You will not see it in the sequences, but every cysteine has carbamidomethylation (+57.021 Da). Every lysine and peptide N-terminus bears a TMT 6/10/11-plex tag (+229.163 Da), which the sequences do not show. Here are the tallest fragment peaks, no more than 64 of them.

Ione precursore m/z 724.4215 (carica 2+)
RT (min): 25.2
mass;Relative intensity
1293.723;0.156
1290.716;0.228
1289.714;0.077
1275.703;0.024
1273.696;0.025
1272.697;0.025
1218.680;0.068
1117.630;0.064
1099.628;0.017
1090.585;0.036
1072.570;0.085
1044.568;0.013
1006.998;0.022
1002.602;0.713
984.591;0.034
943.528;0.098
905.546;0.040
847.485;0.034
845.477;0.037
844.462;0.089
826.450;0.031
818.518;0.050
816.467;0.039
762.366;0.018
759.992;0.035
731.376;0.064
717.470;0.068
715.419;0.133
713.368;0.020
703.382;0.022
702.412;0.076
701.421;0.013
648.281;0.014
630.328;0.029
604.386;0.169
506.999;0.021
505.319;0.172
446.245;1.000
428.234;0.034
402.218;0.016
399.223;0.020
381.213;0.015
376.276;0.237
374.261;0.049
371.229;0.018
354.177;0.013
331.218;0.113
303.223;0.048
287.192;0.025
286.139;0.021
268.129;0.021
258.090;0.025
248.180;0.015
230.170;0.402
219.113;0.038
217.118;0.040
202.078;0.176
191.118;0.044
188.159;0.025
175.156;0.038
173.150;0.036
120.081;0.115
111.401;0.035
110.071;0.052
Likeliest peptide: TDPSTIVEK
Estimated confidence: secure
Modifications: only the fixed ones
Precursor mass error: -3.5 ppm
Cleavages seen: 8 of 8
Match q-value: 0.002
Measured neutral mass: 1446.828 Da
Labelled peaks:
230.170  cleaved tag
268.129  internal PST-18
286.139  internal PST
303.223  a1
331.218  b1
376.276  y1
399.223  internal PSTI
428.234  b2-18
446.245  b2
505.319  y2
604.386  y3
630.328  b4
703.382  a5
713.368  b5-18
715.419  parent-18(2+)
717.470  y4
731.376  b5
816.467  a6
818.518  y5
826.450  b6-18
844.462  b6
905.546  y6
943.528  b7
984.591  y7-18
1002.602  y7
1072.570  b8
1099.628  y8-18
1117.630  y8

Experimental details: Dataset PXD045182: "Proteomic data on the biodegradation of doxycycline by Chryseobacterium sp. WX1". Sampled organism(s): Chryseobacterium sp. P567. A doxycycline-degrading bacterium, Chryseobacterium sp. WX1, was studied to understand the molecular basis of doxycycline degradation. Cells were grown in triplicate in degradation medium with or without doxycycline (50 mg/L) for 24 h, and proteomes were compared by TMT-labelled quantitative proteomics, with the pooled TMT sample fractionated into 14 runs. Conditions of this sample: strain: WX1; material: cells; time: 24 h; medium: doxycycline degradation medium. Proteins were proteolysed with trypsin. Instrument = Orbitrap Exploris 480; fragmentation = HCD.